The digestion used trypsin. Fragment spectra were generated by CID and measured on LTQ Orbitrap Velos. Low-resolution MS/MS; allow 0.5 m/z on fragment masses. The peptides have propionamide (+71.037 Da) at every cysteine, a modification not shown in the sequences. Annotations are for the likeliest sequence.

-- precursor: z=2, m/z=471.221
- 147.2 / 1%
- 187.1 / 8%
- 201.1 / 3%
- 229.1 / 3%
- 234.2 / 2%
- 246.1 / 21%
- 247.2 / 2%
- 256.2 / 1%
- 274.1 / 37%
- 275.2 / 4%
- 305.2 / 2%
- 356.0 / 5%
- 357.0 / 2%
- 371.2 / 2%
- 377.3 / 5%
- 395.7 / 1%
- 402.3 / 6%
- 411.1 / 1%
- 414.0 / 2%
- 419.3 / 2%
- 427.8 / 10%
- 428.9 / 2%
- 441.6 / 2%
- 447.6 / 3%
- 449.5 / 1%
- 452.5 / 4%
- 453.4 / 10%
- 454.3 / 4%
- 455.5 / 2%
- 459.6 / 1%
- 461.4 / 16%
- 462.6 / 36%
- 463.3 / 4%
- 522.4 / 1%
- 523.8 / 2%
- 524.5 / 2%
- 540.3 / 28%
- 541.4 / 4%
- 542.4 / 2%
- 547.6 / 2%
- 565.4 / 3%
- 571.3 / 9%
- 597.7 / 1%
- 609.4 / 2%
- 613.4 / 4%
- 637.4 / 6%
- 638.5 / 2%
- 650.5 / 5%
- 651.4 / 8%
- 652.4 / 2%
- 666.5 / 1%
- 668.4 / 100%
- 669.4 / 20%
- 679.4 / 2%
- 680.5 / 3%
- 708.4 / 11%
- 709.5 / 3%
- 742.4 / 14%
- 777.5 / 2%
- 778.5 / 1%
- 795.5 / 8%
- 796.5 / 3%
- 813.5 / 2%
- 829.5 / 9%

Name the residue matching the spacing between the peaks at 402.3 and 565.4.
The spacing comes out at 163.1. That corresponds to tyrosine (Y), residue mass 163.1.

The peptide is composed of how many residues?
Residue count: 7.

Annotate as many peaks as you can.
- 377.3: y3 +TEK
- 540.3: y4 +Y
- 668.4: y5 +Q
- 427.8: y6 2+ +W
- 274.1: b2 +SW
- 402.3: b3 +Q
- 565.4: b4 +Y
- 795.5: b6 +TE
- 650.5: y5-H2O
- 651.4: y5-NH3
- 777.5: b6-H2O
- 246.1: a2
- 462.6: parent-H2O 2+
- 541.4: y4 isotope
- 652.4: y5-NH3 isotope
- 669.4: y5 isotope
- 778.5: b6-H2O isotope
- 796.5: b6 isotope

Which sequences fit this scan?
SWQYTEK
Estimated probability: 0.99

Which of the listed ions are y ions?
y3, y4, y5 and y6.

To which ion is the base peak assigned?
mz=668.4; ion=y5; description=the last 5 residues (QYTEK), charge 1+